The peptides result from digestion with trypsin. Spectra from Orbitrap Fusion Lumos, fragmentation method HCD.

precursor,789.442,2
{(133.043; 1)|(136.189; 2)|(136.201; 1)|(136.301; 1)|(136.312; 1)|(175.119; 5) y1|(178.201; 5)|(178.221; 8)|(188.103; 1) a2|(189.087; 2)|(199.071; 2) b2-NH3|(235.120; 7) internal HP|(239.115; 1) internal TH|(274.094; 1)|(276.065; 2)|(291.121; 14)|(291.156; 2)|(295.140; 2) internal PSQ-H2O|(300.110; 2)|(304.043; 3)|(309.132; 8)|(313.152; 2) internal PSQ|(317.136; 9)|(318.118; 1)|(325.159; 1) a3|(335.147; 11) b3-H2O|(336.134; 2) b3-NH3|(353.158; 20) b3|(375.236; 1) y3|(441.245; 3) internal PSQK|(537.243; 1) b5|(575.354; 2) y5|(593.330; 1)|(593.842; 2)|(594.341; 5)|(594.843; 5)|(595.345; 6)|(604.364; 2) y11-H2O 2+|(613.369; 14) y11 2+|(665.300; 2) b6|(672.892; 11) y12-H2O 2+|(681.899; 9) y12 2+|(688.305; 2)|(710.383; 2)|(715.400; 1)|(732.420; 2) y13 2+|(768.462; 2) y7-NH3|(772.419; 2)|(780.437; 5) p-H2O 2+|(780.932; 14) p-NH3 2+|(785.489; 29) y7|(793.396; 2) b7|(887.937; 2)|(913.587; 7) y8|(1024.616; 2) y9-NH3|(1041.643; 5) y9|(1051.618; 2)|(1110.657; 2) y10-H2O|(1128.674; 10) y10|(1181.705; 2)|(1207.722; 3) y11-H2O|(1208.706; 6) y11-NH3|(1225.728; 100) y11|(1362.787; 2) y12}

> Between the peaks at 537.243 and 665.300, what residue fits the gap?
Gap of 128.057 observed, consistent with residue mass 128.059 for glutamine (Q).

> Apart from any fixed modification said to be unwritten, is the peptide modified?
The answer is no.

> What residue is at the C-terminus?
Residue: arginine (R).

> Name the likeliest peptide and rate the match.
1) NTHPSQKPLSITVR (very strong, 99%)

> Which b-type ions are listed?
b3, b5, b6 and b7.

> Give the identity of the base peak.
m/z 1225.728 is identified as y11, representing the last 11 residues (PSQKPLSITVR), charge 1+.

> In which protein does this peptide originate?
Complement C3 (C3, H9EXI6), residues 412 to 425 (other genes whose proteins hold it: 1).

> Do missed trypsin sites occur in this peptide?
The peptide contains none.